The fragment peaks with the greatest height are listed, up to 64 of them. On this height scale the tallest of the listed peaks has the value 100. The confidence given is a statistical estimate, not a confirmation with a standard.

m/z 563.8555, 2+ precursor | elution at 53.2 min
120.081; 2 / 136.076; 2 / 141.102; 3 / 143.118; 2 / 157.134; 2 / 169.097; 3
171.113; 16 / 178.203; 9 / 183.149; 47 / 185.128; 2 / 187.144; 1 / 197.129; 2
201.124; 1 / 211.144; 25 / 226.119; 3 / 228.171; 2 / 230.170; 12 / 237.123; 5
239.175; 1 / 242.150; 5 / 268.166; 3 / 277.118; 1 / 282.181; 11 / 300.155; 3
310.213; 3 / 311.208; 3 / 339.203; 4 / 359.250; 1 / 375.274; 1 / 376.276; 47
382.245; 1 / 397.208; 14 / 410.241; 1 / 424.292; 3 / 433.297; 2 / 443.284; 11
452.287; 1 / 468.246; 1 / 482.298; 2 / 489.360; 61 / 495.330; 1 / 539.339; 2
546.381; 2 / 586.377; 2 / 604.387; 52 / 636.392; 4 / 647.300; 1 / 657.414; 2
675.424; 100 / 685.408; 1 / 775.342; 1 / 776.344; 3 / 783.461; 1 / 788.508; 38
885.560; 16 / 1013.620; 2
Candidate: LGAPLADIK(tmt)
Estimated confidence: 99%
Mass error: +0.4 ppm; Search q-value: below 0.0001; Source protein: Interferon gamma inducible protein 47 (Ifi47, Q99M59); Residues: 339-347; Organism: Mus musculus; Precursor neutral mass: 1125.696 Da; Residues whose order the peaks leave open: none
Peak labels:
141.102,internal-AP-CO
143.118,a2
157.134,internal-LA-CO
169.097,internal-AP
171.113,b2
183.149,internal-PL-CO
185.128,internal-LA
211.144,internal-PL
226.119,internal-GAP
230.170,cleaved tag
242.150,b3
282.181,internal-APL
300.155,internal-LAD
311.208,a4
339.203,b4
359.250,y1-NH3
376.276,y1
397.208,internal-PLAD
424.292,a5
443.284,y6^2
452.287,b5
489.360,y2
586.377,y3-H2O
604.387,y3
657.414,y4-H2O
675.424,y4
788.508,y5
885.560,y6
1013.620,y8

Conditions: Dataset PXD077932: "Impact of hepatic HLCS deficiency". The sample comes from Mus musculus. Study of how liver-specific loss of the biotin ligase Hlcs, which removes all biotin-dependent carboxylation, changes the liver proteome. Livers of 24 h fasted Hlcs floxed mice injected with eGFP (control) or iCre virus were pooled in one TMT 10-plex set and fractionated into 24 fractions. The sample: run type: fraction series; material: liver; genotype: Hlcs floxed; time: 24 h fasted; tmt mix: eGFP-injected control and iCre-injected Hlcs liver knockout; fraction: 13. enzyme=trypsin. The fragmentation method was HCD, and the measurements were made on Orbitrap Fusion Lumos.